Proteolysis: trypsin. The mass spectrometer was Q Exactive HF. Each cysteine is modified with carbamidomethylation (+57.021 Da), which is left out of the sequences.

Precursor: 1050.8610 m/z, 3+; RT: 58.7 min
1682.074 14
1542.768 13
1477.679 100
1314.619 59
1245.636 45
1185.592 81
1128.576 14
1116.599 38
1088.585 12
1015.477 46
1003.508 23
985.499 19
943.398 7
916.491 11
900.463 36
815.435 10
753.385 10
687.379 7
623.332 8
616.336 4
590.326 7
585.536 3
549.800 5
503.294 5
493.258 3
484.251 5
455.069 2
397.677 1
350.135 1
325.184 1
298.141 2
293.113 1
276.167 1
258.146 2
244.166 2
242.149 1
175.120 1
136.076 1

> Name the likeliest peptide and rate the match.
RTLSSAAQTSIELDSLYEGIDFYSNITR, 99%

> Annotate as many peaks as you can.
136.076 is imm Y, 175.120 is y(1), 276.167 is y(2), 293.113 is int. YE, 350.135 is int. YEG, 493.258 is b(10)-H2O++, 503.294 is y(4), 549.800 is b(11)-H2O++, 590.326 is y(5), 616.336 is b(6), 623.332 is b(12)++, 687.379 is b(7), 753.385 is y(6), 815.435 is b(8), 900.463 is y(7), 916.491 is b(9), 985.499 is b(10)-H2O, 1003.508 is b(10), 1015.477 is y(8), 1116.599 is b(11), 1128.576 is y(9), 1185.592 is y(10), 1245.636 is b(12), 1314.619 is y(11), 1477.679 is y(12), 1542.768 is b(15)-H2O

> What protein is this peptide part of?
Heat shock protein 70 (PPAR00522_LOCUS20718, A0A7S0YS78, Polytomella parva), residues 278 to 305 (shared; other genes: 1).

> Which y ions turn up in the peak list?
y1, y2, y4, y5, y6, y7, y8, y9, y10, y11 and y12.

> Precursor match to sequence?
The calculated m/z is 1050.8578, so the error is +3.0 ppm.